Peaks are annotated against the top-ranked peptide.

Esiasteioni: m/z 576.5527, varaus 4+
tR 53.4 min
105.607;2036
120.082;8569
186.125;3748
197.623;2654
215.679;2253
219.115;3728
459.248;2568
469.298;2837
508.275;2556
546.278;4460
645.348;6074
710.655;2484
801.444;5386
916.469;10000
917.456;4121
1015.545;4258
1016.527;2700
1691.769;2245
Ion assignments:
- 120.082: Imm-F
- 186.125: a2
- 219.115: internal-FA
- 459.248: y3
- 508.275: y9++
- 546.278: y4
- 645.348: y5
- 801.444: y7
- 916.469: y8
- 1015.545: y9
Top candidate: NVGKGGDDTLFALVDGVVSFHR
Certainty: probable, 90%
Alternatives: none close
Calculated mass: 2302.1706 Da
Mass error: +4.8 ppm
Intensity explained: 71%
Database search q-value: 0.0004
From protein: Large ribosomal subunit protein bL27 (rpmA, A0A1M6FIC6)

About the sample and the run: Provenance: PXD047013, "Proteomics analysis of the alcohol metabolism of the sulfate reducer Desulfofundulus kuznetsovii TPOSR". The sample derives from Desulfofundulus sp. TPOSR. Conditions of this sample: strain: TPOSR (DSM 110707); genome: GCF_011393055.1; material: cells; treatment: lactate (20 mM) as electron donor; time: mid-exponential phase. Enzymatic digestion was performed using trypsin. Spectra were recorded on Orbitrap Exploris 480 using HCD fragmentation.